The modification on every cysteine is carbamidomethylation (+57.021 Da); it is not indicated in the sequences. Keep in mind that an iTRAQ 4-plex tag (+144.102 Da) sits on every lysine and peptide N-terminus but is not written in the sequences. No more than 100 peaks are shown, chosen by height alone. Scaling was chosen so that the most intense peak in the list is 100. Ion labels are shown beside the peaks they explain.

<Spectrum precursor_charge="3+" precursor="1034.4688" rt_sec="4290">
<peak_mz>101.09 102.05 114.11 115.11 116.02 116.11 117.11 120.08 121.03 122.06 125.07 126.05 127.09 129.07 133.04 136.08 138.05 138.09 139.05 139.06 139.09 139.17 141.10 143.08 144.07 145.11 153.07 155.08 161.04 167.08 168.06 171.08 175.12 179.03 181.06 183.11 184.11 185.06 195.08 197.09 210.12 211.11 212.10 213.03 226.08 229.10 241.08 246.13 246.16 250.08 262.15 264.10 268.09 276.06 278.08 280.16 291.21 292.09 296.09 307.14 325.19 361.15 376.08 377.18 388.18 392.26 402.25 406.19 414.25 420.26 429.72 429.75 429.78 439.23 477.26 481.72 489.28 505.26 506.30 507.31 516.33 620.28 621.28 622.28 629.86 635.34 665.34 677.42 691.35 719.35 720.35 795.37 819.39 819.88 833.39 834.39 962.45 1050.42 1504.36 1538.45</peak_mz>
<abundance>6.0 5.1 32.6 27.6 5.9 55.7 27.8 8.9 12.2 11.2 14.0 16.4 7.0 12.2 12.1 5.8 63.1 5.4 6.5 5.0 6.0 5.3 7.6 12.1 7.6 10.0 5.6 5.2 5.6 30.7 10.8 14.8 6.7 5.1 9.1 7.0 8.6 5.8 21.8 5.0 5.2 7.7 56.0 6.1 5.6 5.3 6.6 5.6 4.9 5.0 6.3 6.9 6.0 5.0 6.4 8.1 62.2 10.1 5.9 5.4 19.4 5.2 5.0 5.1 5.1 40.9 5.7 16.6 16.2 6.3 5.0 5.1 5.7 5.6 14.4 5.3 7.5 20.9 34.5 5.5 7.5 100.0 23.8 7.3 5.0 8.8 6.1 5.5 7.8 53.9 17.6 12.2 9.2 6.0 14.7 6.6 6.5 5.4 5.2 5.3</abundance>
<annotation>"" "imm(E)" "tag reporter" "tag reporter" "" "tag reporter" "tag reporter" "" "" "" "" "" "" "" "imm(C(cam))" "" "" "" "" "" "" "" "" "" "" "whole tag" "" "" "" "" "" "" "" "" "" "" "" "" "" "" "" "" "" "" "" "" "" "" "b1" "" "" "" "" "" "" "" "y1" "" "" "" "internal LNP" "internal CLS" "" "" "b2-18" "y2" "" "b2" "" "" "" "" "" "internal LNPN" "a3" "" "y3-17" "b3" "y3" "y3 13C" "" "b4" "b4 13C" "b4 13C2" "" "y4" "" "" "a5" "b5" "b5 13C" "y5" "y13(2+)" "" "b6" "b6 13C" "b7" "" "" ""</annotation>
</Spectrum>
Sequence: TCVDVNECDLNPNICLSGTCENTK
P(correct): 99%
PTMs: only the fixed ones
Calculated mass: 3100.3813 Da
Mass error: +1.0 ppm
Explained intensity: 52%
Backbone bonds with an ion: 13 of 23
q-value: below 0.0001
Organism: Homo sapiens
Observed mass: 3100.385 Da
Residues the ladder does not order: C8-N11, P12-T19

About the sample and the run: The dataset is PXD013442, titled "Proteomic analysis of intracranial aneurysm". Sample origin: Homo sapiens. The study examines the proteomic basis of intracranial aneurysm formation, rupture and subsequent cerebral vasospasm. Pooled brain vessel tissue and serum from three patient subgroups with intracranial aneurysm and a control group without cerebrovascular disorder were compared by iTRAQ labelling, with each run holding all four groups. Conditions of this sample: material: brain vessel tissue; groups in itraq mix: control and three intracranial aneurysm subgroups (pooled). enzyme=trypsin. The mass spectrometer used was LTQ Orbitrap, with HCD as the fragmentation method.